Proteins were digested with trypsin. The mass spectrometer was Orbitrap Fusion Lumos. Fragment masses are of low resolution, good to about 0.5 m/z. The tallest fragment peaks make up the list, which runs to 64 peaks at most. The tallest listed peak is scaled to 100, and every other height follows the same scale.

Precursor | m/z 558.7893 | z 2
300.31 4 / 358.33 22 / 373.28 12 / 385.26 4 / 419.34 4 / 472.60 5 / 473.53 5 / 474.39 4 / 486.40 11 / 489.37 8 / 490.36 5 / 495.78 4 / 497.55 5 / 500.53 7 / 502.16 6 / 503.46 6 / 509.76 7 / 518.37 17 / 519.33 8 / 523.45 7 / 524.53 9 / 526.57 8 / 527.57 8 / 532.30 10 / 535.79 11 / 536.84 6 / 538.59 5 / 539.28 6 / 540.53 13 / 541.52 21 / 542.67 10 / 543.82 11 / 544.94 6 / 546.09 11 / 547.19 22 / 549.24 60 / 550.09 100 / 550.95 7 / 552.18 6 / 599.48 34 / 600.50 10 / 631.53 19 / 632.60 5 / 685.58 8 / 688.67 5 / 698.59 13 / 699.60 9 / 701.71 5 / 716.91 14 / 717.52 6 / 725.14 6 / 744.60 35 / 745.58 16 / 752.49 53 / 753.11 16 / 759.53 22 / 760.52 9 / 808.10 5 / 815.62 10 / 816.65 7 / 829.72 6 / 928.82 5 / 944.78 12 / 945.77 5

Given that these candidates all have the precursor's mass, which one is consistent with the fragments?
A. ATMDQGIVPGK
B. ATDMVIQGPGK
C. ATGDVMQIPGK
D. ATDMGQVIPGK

ATDMVIQGPGK, choice B. Matches (b and y ions) = 8 for A, 14 for B, 5 for C and 7 for D.

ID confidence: 99%
Marked peaks: y4 (358.33) | y5 (486.40) | y6 (599.48) | y6^2+ (300.31) | y7 (698.59) | y8 (829.72) | y10^2+ (523.45) | b4 (419.34) | b5 (518.37) | b6 (631.53) | b7 (759.53) | p-H2O^2+ (550.09) | b5 isotope (519.33) | y6 isotope (600.50) | b6 isotope (632.60) | b7 isotope (760.52)